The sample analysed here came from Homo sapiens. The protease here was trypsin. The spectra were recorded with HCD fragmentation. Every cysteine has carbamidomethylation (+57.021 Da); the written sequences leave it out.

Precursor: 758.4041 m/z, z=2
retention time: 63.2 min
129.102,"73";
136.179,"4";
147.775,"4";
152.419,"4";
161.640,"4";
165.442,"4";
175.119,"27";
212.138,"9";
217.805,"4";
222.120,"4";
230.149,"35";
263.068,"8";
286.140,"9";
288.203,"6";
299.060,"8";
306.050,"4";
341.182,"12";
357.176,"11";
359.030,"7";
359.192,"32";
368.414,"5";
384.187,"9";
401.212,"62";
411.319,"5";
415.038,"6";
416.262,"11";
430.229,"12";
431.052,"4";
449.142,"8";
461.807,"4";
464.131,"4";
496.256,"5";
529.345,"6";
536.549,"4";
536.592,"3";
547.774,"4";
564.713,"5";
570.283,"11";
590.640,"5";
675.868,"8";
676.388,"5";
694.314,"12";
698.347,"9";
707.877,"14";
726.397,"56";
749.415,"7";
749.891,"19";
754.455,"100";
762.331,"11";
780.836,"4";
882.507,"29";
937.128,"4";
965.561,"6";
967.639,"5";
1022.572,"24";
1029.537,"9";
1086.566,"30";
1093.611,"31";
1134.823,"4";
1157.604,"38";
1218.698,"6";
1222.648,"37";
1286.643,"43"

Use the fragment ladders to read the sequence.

For the precursor at m/z 758.4041 in charge state 2+, the neutral mass is 1514.794 Da.

y series from the C-terminal end, starting value H2O + H+ (19.018):
y1 175.119: +156.101 = R
y2 288.203: +113.084 = L/I
y3 416.262: +128.059 = Q
y4 529.345: +113.083 = L/I
y6 754.455: +225.110 = perhaps P + Q (order unknown)
y7 882.507: +128.052 = Q
y8 1029.537: +147.030 = M(+15.99)
y9 1086.566: +57.029 = G
y10 1157.604: +71.038 = A
y11 1286.643: +129.039 = E
Gap between the last y ion and the whole peptide (MH+): 229.16 = perhaps K + T (order unknown)

Stepping through the b ions from the N-terminus, beginning from a proton (1.007):
b2 230.149: +229.142 = perhaps K + T (order unknown)
b3 359.192: +129.043 = E
b4 430.229: +71.037 = A

So far the sequence reads [gap 229.142]EAGM(ox)Q[gap 225.110]LQLR, with masses in place of the unread parts. L = Leu or Ile.

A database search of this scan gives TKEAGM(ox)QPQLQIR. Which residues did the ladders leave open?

229.142: TK, 229.143 by calculation
225.110: PQ, 225.111 by calculation
Whole peptide: calculated 1514.788 Da, measured 1514.794.

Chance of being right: 99%
Peak labels:
y1 175.119
b2-H2O 212.138
b2 230.149
y2 288.203
b3-H2O 341.182
b3 359.192
y3 416.262
b4 430.229
y4 529.345
b6-CH4SO 570.283
b7-CH4SO 698.347
y12++ 707.877
p-CH4SO++ 726.397
p-NH3++ 749.891
y6 754.455
y7 882.507
y9-CH4SO 1022.572
y8 1029.537
y9 1086.566
y10-CH4SO 1093.611
y10 1157.604
y11-CH4SO 1222.648
y11 1286.643